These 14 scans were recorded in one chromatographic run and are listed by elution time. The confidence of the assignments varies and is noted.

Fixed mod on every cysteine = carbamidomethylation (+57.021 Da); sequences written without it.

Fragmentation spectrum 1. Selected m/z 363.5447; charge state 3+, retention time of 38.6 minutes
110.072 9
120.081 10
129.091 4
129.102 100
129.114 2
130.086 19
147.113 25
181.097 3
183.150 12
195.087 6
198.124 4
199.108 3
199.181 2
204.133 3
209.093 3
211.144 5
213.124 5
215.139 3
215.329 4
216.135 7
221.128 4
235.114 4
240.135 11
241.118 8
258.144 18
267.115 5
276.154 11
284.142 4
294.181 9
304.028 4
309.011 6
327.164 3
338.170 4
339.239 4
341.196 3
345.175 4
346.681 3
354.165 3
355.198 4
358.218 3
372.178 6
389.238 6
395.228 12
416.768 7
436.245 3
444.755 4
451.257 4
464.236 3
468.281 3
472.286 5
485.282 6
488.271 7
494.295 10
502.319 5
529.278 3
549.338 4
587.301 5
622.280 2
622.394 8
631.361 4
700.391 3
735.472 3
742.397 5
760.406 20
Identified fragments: 147.113 -> y1 +K, 276.154 -> y2 +E, 389.238 -> y3 +I, 502.319 -> y4 +L, 631.361 -> y5 +E, 760.406 -> y6 +E, 444.755 -> y7++ +K, 488.271 -> y8++ +S, 587.301 -> b5, 700.391 -> b6 +L, 129.102 -> y1-H2O, 130.086 -> y1-NH3, 258.144 -> y2-H2O, 742.397 -> y6-H2O, 436.245 -> y7-NH3++, 327.164 -> int. SKE-H2O, 345.175 -> int. SKE, 354.165 -> int. EEL-H2O, 372.178 -> int. EEL
Peptide: LSKEELIEK
Posterior probability: 99%
Another precursor seems to contribute: KEPIKVTFK/3 at m/z 363.89, with 294.181 -> y2, 355.198 -> b3, 395.228 -> y3, 468.281 -> b4, 494.295 -> y4, 622.394 -> y5, 735.472 -> y6

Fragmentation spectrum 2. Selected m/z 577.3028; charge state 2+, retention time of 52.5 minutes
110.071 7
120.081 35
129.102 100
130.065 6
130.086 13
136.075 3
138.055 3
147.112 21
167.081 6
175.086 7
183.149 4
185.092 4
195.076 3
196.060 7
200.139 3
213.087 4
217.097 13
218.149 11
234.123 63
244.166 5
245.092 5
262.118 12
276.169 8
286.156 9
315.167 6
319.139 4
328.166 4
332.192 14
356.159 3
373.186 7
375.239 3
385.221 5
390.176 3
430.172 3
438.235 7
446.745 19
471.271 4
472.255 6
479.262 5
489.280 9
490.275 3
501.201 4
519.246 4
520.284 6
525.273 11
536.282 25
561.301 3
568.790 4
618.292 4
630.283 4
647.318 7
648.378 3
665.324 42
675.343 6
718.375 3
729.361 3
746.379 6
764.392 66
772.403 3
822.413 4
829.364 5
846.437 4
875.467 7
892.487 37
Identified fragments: 147.112 -> y1 +K, 218.149 -> y2 +A, 332.192 -> y3 +N, 479.262 -> y4 +F, 536.282 -> y5 +G, 665.324 -> y6 +E, 764.392 -> y7 +V, 892.487 -> y8 +K, 446.745 -> y8++, 520.284 -> y9++ +F, 262.118 -> b2 +NF, 489.280 -> b4 +KV, 675.343 -> b6 +EG, 822.413 -> b7 +F, 129.102 -> y1-H2O, 130.086 -> y1-NH3, 200.139 -> y2-H2O, 315.167 -> y3-NH3, 647.318 -> y6-H2O, 746.379 -> y7-H2O, 875.467 -> y8-NH3, 438.235 -> y8-NH3++, 245.092 -> b2-NH3, 373.186 -> b3-NH3, 471.271 -> b4-H2O, 472.255 -> b4-NH3, 234.123 -> a2, 568.790 -> prec-NH3++, 276.169 -> int. FK, 319.139 -> int. GFN, 375.239 -> int. FKV, 390.176 -> int. GFNA, 120.081 -> imm F
Peptide: NFKVEGFNAK
Posterior probability: 99%

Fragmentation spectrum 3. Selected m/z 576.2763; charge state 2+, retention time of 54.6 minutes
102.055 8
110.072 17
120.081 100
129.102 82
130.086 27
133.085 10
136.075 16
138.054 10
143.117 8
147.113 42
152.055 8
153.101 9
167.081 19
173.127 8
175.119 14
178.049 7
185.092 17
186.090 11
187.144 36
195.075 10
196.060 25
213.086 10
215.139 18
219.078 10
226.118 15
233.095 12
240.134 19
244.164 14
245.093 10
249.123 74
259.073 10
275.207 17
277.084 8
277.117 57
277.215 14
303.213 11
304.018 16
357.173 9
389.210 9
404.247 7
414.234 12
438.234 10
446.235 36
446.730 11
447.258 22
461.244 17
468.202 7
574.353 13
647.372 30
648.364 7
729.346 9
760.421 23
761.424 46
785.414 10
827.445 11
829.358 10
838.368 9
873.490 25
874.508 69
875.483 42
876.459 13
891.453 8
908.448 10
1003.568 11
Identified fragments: 147.113 -> y1 +K, 447.258 -> y4 +SNV, 647.372 -> y6 +SI, 891.453 -> y8 +PM[Oxidation], 446.235 -> y8++, 129.102 -> y1-H2O, 130.086 -> y1-NH3, 414.234 -> y8-CH4SO++, 102.055 -> a1, 233.095 -> a2
Peptide: EMPM[Oxidation]SISNVK
Posterior probability: 65%
Not ruled out: EM[Oxidation]PMSISNVK (prob. 20%)
The doubt is over which residue is modified.

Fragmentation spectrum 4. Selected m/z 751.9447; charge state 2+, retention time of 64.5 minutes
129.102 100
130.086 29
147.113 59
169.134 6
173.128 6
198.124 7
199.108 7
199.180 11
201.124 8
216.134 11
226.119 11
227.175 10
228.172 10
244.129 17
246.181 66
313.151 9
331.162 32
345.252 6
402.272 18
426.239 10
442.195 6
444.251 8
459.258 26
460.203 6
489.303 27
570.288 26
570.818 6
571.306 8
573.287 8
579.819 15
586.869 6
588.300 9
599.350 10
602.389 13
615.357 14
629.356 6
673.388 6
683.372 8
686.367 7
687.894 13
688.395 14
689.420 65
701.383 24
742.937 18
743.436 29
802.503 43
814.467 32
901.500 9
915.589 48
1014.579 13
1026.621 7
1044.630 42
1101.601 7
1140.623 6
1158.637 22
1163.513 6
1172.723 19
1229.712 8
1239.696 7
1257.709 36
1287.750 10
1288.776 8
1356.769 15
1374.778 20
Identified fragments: 147.113 -> y1 +K, 246.181 -> y2 +V, 345.252 -> y3 +V, 402.272 -> y4 +G, 489.303 -> y5 +S, 602.389 -> y6 +L, 689.420 -> y7 +S, 802.503 -> y8 +I, 915.589 -> y9 +L, 1044.630 -> y10 +E, 1172.723 -> y11 +K, 586.869 -> y11++, 1287.750 -> y12 +D, 1374.778 -> y13 +S, 687.894 -> y13++, 216.134 -> b2 +KS, 331.162 -> b3 +D, 459.258 -> b4 +K, 588.300 -> b5 +E, 701.383 -> b6 +L, 814.467 -> b7 +I, 901.500 -> b8 +S, 1014.579 -> b9 +L, 1158.637 -> b11 +SG, 579.819 -> b11++, 1257.709 -> b12 +V, 629.356 -> b12++, 1356.769 -> b13 +V, 129.102 -> y1-H2O, 130.086 -> y1-NH3, 228.172 -> y2-H2O, 1026.621 -> y10-H2O, 198.124 -> b2-H2O, 199.108 -> b2-NH3, 313.151 -> b3-H2O, 570.288 -> b5-H2O, 683.372 -> b6-H2O, 1140.623 -> b11-H2O, 570.818 -> b11-H2O++, 571.306 -> b11-NH3++, 1239.696 -> b12-H2O, 673.388 -> a6, 1229.712 -> a12, 742.937 -> prec-H2O++, 743.436 -> prec-NH3++, 173.128 -> int. IS-CO, 199.180 -> int. LI-CO, 201.124 -> int. IS, 227.175 -> int. LI, 244.129 -> int. DK, 460.203 -> int. SDKE, 688.395 -> y13++ 13C
Peptide: KSDKELISLSGVVK
Posterior probability: 99%

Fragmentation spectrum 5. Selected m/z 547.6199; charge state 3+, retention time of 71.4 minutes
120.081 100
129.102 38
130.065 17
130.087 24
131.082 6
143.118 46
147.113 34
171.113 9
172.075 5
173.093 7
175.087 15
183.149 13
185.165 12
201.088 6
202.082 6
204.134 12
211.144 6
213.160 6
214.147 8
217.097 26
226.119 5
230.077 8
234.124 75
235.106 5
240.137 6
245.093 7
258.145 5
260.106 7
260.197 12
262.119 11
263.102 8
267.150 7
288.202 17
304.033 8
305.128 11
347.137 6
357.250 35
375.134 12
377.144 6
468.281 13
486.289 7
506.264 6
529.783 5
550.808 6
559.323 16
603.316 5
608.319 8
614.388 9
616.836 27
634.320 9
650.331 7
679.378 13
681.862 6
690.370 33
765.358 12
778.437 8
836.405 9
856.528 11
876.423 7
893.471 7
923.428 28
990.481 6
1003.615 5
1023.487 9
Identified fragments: 147.113 -> y1 +K, 260.197 -> y2 +I, 357.250 -> y3 +P, 486.289 -> y4 +E, 614.388 -> y5 +K, 856.528 -> y7 +NK, 559.323 -> y9++ +NF, 616.836 -> y10++ +D, 690.370 -> y11++ +F, 262.119 -> b2 +NF, 129.102 -> y1-H2O, 130.087 -> y1-NH3, 468.281 -> y4-H2O, 550.808 -> y9-NH3++, 608.319 -> y10-NH3++, 681.862 -> y11-NH3++, 245.093 -> b2-NH3, 234.124 -> a2, 183.149 -> int. PI-CO, 202.082 -> int. DN-CO, 211.144 -> int. PI, 230.077 -> int. DN, 235.106 -> int. FD-CO, 263.102 -> int. FD, 377.144 -> int. FDN, 120.081 -> imm F
Peptide: NFFDNFNKKEPIK
Posterior probability: 99%
Another precursor seems to contribute: GISAMQMDIK/2 at m/z 547.27, with 171.113 -> b2, 258.145 -> b3, 506.264 -> y4, 634.320 -> y5, 836.405 -> y7, 923.428 -> y8

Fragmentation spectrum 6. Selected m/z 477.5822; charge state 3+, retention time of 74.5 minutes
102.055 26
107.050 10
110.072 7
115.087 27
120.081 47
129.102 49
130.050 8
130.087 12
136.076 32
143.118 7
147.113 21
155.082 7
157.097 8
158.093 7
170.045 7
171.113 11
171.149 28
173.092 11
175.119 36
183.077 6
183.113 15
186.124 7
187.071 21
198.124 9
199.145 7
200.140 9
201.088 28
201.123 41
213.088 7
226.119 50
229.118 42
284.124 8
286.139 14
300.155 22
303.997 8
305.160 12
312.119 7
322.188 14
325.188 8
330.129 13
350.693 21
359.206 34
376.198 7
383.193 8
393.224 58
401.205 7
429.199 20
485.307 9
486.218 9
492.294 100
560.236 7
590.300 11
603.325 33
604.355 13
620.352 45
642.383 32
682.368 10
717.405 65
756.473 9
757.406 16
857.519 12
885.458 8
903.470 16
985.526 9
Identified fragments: 175.119 -> y1 +R, 322.188 -> y2 +F, 393.224 -> y3 +A, 492.294 -> y4 +V, 620.352 -> y5 +Q, 717.405 -> y6 +P, 359.206 -> y6++, 903.470 -> y8 +GE, 229.118 -> b2 +VE, 300.155 -> b3 +A, 429.199 -> b4 +E, 158.093 -> y1-NH3, 305.160 -> y2-NH3, 376.198 -> y3-NH3, 603.325 -> y5-NH3, 350.693 -> y6-NH3++, 885.458 -> y8-H2O, 201.123 -> a2, 401.205 -> a4, 129.102 -> int. VG-CO, 143.118 -> int. VA-CO, 157.097 -> int. VG, 171.113 -> int. VA, 173.092 -> int. EA-CO, 183.077 -> int. EA-H2O, 187.071 -> int. GE, 198.124 -> int. PQ-CO, 201.088 -> int. EA, 226.119 -> int. PQ, 284.124 -> int. GEP, 286.139 -> int. EVG, 312.119 -> int. EAE-H2O, 325.188 -> int. PQV, 330.129 -> int. EAE, 383.193 -> int. VGEP, 102.055 -> imm E, 120.081 -> imm F
Peptide: VEAEVGEPQVAFR
Posterior probability: 99%

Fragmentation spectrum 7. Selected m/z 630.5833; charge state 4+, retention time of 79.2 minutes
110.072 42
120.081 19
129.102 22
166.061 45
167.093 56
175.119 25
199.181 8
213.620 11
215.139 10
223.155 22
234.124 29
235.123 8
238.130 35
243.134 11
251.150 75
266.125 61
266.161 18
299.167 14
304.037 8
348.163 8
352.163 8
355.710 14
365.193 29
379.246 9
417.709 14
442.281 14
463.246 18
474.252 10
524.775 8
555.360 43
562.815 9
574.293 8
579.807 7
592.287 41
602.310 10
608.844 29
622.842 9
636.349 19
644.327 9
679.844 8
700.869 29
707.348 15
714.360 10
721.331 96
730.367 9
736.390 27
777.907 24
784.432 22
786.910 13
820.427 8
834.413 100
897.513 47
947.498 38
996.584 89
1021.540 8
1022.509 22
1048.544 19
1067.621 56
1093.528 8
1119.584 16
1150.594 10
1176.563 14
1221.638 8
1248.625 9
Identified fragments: 175.119 -> y1 +R, 463.246 -> y3 +CK, 592.287 -> y4 +E, 721.331 -> y5 +E, 834.413 -> y6 +L, 417.709 -> y6++, 947.498 -> y7 +L, 474.252 -> y7++, 1048.544 -> y8 +T, 524.775 -> y8++, 1119.584 -> y9 +A, 1248.625 -> y10 +E, 1022.509 -> y17++, 714.360 -> y18+++ +P, 602.310 -> y20++++ +HK, 251.150 -> b2 +IH, 379.246 -> b3 +K, 355.710 -> b6++ +PPH, 562.815 -> b10++, 636.349 -> b11++ +F, 700.869 -> b12++ +E, 736.390 -> b13++ +A, 786.910 -> b14++ +T, 352.163 -> y5-H2O++, 777.907 -> b14-H2O++, 223.155 -> a2, 215.139 -> int. TL, 243.134 -> int. IE, 266.161 -> int. HK, 110.072 -> imm H, 120.081 -> imm F
Peptide: IHKPPHIEATFEATLLEECKR
Posterior probability: 99%

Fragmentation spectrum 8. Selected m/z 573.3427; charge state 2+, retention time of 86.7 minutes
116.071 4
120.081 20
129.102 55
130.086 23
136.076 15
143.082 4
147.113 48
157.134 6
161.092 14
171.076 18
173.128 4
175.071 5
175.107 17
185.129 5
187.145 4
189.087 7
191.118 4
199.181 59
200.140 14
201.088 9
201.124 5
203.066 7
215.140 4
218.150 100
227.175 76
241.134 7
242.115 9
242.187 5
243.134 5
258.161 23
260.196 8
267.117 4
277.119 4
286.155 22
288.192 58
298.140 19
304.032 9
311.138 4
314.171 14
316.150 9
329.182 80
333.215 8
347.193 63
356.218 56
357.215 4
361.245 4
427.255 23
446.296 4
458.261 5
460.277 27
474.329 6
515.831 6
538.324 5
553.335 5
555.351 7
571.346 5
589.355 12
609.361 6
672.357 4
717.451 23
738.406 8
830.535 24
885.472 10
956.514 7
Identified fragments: 147.113 -> y1 +K, 260.196 -> y2 +L, 361.245 -> y3 +T, 474.329 -> y4 +L, 589.355 -> y5 +D, 717.451 -> y6 +K, 830.535 -> y7 +I, 515.831 -> y9++ +SI, 203.066 -> b2 +DS, 316.150 -> b3 +I, 672.357 -> b6 +IKD, 129.102 -> y1-H2O, 130.086 -> y1-NH3, 242.187 -> y2-H2O, 571.346 -> y5-H2O, 298.140 -> b3-H2O, 175.071 -> a2
Peptide: DSIIKDLTLK
Posterior probability: 99%
Another precursor seems to contribute: TSAFEYLSVK/2 at m/z 572.80, with 189.087 -> b2, 333.215 -> y3, 446.296 -> y4, 609.361 -> y5, 738.406 -> y6, 885.472 -> y7, 956.514 -> y8

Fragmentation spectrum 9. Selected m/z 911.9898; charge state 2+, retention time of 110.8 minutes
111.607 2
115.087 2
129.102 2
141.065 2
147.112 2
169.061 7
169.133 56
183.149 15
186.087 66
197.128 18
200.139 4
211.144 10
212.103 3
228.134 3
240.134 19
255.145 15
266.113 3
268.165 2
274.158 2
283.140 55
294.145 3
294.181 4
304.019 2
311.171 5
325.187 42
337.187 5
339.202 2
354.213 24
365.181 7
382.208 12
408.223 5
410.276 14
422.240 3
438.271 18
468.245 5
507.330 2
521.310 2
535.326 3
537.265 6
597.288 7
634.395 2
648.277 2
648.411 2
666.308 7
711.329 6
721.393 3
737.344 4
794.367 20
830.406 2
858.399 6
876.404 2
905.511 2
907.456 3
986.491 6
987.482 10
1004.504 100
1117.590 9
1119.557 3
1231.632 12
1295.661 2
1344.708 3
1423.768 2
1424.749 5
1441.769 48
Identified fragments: 147.112 -> y1 +K, 294.181 -> y2 +F, 408.223 -> y3 +N, 537.265 -> y4 +E, 666.308 -> y5 +E, 737.344 -> y6 +A, 794.367 -> y7 +G, 907.456 -> y8 +I, 1004.504 -> y9 +P, 1117.590 -> y10 +I, 1231.632 -> y11 +N, 1344.708 -> y12 +I, 1441.769 -> y13 +P, 721.393 -> y13++, 186.087 -> b2 +AN, 283.140 -> b3 +P, 382.208 -> b4 +V, 129.102 -> y1-H2O, 986.491 -> y9-H2O, 987.482 -> y9-NH3, 1423.768 -> y13-H2O, 1424.749 -> y13-NH3, 169.061 -> b2-NH3, 266.113 -> b3-NH3, 365.181 -> b4-NH3, 255.145 -> a3, 354.213 -> a4, 169.133 -> int. PV-CO, 183.149 -> int. PI-CO, 197.128 -> int. PV, 200.139 -> int. IN-CO, 211.144 -> int. PI, 212.103 -> int. NP, 228.134 -> int. IN, 268.165 -> int. PIG, 311.171 -> int. NPV, 325.187 -> int. PIN, 339.202 -> int. PIGA, 438.271 -> int. PINI, 468.245 -> int. PIGAE, 521.310 -> int. PVPIN, 535.326 -> int. PINIP, 597.288 -> int. PIGAEE, 634.395 -> int. PVPINI, 648.411 -> int. PINIPI
Peptide: ANPVPINIPIGAEENFK
Posterior probability: 99%

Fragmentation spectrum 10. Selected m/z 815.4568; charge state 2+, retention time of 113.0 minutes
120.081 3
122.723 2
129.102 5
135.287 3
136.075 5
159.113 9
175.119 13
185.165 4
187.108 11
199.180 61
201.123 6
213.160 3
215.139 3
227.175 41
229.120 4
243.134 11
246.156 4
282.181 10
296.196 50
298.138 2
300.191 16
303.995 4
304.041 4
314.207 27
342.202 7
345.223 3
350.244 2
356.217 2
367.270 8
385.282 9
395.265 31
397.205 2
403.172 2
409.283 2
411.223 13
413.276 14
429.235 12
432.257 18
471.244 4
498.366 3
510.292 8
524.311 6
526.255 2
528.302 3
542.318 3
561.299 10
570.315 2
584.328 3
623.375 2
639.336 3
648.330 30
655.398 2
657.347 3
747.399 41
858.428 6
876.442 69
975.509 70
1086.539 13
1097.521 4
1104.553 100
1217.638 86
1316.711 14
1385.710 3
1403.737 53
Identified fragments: 175.119 -> y1 +R, 246.156 -> y2 +A, 345.223 -> y3 +V, 432.257 -> y4 +S, 561.299 -> y5 +E, 648.330 -> y6 +S, 747.399 -> y7 +V, 876.442 -> y8 +E, 975.509 -> y9 +V, 1104.553 -> y10 +E, 1217.638 -> y11 +I, 1316.711 -> y12 +V, 1403.737 -> y13 +S, 227.175 -> b2 +LI, 314.207 -> b3 +S, 413.276 -> b4 +V, 655.398 -> b6 +IE, 858.428 -> y8-H2O, 1086.539 -> y10-H2O, 296.196 -> b3-H2O, 395.265 -> b4-H2O, 199.180 -> a2, 385.282 -> a4, 159.113 -> int. SV-CO, 185.165 -> int. VI-CO, 187.108 -> int. SV, 201.123 -> int. IS, 213.160 -> int. VI, 215.139 -> int. IE-CO, 229.120 -> int. EV, 243.134 -> int. IE, 282.181 -> int. ISV-H2O, 300.191 -> int. ISV, 342.202 -> int. VIE, 429.235 -> int. SVIE, 471.244 -> int. IEVE
Peptide: LISVIEVEVSESVAR
Posterior probability: 99%

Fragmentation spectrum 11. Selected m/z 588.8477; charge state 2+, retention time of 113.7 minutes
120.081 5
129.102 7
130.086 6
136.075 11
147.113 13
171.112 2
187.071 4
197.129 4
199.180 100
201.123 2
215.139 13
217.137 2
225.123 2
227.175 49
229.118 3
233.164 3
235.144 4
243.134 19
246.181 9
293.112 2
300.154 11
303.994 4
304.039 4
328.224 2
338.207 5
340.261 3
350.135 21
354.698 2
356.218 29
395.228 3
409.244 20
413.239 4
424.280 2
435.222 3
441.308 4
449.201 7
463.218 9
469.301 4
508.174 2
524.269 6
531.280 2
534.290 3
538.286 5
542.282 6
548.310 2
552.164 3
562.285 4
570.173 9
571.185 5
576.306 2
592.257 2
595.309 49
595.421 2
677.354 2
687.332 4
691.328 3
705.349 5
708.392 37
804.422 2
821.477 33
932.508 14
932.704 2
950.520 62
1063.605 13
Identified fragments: 147.113 -> y1 +K, 246.181 -> y2 +V, 409.244 -> y3 +Y, 538.286 -> y4 +E, 595.309 -> y5 +G, 708.392 -> y6 +L, 354.698 -> y6++, 821.477 -> y7 +L, 950.520 -> y8 +E, 1063.605 -> y9 +L, 227.175 -> b2 +LL, 356.218 -> b3 +E, 469.301 -> b4 +L, 129.102 -> y1-H2O, 130.086 -> y1-NH3, 932.508 -> y8-H2O, 338.207 -> b3-H2O, 199.180 -> a2, 328.224 -> a3, 441.308 -> a4, 171.112 -> int. LG, 187.071 -> int. GE, 215.139 -> int. LE-CO, 225.123 -> int. LE-H2O, 243.134 -> int. LE, 293.112 -> int. EY, 300.154 -> int. LGE, 350.135 -> int. GEY, 413.239 -> int. ELLG, 449.201 -> int. GEYV, 463.218 -> int. LGEY, 136.075 -> imm Y
Peptide: LLELLGEYVK
Posterior probability: 99%

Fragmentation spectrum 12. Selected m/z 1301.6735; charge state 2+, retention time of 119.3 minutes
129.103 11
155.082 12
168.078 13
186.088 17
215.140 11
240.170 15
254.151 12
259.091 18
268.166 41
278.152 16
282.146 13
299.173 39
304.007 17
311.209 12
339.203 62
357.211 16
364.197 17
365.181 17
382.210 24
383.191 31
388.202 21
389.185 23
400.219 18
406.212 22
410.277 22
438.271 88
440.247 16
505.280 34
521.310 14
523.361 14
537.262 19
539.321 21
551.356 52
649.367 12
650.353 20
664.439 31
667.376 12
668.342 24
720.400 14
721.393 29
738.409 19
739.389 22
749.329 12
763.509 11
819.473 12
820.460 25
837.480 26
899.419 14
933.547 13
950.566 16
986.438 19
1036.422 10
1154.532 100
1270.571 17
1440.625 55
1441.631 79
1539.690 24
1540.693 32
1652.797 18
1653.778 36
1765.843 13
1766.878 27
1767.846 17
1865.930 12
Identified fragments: 278.152 -> y2 +MK, 406.212 -> y3 +Q, 505.280 -> y4 +V, 668.342 -> y5 +Y, 739.389 -> y6 +A, 899.419 -> y7 +C, 986.438 -> y8 +S, 1154.532 -> y10 +PA, 1440.625 -> y13 +GND, 1539.690 -> y14 +V, 1652.797 -> y15 +L, 1765.843 -> y16 +I, 186.088 -> b2 +QG, 299.173 -> b3 +I, 400.219 -> b4 +T, 667.376 -> b7 +PGL, 738.409 -> b8 +A, 837.480 -> b9 +V, 950.566 -> b10 +I, 129.103 -> y1-H2O, 388.202 -> y3-H2O, 389.185 -> y3-NH3, 168.078 -> b2-H2O, 282.146 -> b3-NH3, 382.210 -> b4-H2O, 383.191 -> b4-NH3, 537.262 -> b6-NH3, 649.367 -> b7-H2O, 650.353 -> b7-NH3, 720.400 -> b8-H2O, 721.393 -> b8-NH3, 819.473 -> b9-H2O, 820.460 -> b9-NH3, 933.547 -> b10-NH3, 155.082 -> int. PG, 215.140 -> int. IT, 268.166 -> int. PGL, 339.203 -> int. PGLA, 438.271 -> int. PGLAV, 551.356 -> int. PGLAVI, 1441.631 -> y13 13C, 1540.693 -> y14 13C
Peptide: QGITPGLAVILVGNDPASCAYVQMK
Posterior probability: 99%

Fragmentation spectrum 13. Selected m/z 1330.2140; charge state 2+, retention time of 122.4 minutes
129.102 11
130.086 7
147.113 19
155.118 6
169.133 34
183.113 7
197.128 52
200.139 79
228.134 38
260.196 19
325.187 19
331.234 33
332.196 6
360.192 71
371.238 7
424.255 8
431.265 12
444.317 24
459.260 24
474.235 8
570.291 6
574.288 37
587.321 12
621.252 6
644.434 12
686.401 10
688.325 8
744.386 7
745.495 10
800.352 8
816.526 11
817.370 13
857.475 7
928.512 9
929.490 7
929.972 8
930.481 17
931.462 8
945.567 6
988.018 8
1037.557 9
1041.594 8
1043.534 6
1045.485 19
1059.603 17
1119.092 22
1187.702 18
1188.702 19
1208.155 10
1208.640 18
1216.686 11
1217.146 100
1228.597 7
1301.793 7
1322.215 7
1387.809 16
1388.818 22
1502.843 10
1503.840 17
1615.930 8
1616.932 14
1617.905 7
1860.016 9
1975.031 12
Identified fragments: 147.113 -> y1 +K, 260.196 -> y2 +I, 331.234 -> y3 +A, 444.317 -> y4 +L, 644.434 -> y6 +SL, 816.526 -> y8 +AT, 945.567 -> y9 +E, 1059.603 -> y10 +N, 1187.702 -> y11 +K, 1387.809 -> y13 +SI, 1502.843 -> y14 +D, 1615.930 -> y15 +L, 228.134 -> b2 +NI, 325.187 -> b3 +P, 424.255 -> b4 +V, 587.321 -> b5 +Y, 129.102 -> y1-H2O, 130.086 -> y1-NH3, 1041.594 -> y10-H2O, 570.291 -> b5-NH3, 200.139 -> a2, 360.192 -> int. PVY, 459.260 -> int. PVYV, 574.288 -> int. PVYVD, 688.325 -> int. PVYVDN, 1188.702 -> y11 13C, 1388.818 -> y13 13C, 1503.840 -> y14 13C, 1616.932 -> y15 13C
Peptide: NIPVYVDNELDSIKNEATSLLAIK
Posterior probability: 99%

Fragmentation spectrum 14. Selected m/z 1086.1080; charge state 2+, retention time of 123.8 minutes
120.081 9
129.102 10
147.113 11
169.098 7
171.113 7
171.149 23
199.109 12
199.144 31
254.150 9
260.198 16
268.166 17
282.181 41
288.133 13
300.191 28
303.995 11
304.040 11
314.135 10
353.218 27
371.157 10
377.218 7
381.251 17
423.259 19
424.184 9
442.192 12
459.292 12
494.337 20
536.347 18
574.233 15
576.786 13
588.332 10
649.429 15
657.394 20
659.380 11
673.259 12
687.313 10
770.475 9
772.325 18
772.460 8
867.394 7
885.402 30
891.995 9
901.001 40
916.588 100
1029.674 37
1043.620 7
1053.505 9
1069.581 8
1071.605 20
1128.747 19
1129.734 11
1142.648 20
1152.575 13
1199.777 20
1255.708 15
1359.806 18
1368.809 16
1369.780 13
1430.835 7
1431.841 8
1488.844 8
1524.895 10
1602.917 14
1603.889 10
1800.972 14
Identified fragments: 147.113 -> y1 +K, 260.198 -> y2 +I, 459.292 -> y4 +AQ, 588.332 -> y5 +E, 659.380 -> y6 +A, 772.460 -> y7 +L, 1071.605 -> y10 +GEI, 1142.648 -> y11 +A, 1255.708 -> y12 +L, 1368.809 -> y13 +L, 1524.895 -> y15 +GV, 129.102 -> y1-H2O, 288.133 -> b3-H2O, 687.313 -> b8-NH3, 120.081 -> imm F
Peptide: FTGVGGQGVLLAGEILAEAQIK
Posterior probability: 99%

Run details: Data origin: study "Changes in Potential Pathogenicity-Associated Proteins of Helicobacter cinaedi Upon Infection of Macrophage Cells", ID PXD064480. The origin of the sample is Helicobacter cinaedi CCUG 18818 = ATCC BAA-847. Sample details: strain: ATCC BAA-847. Proteins were cut into peptides with trypsin. Analysis was carried out on Q Exactive HF.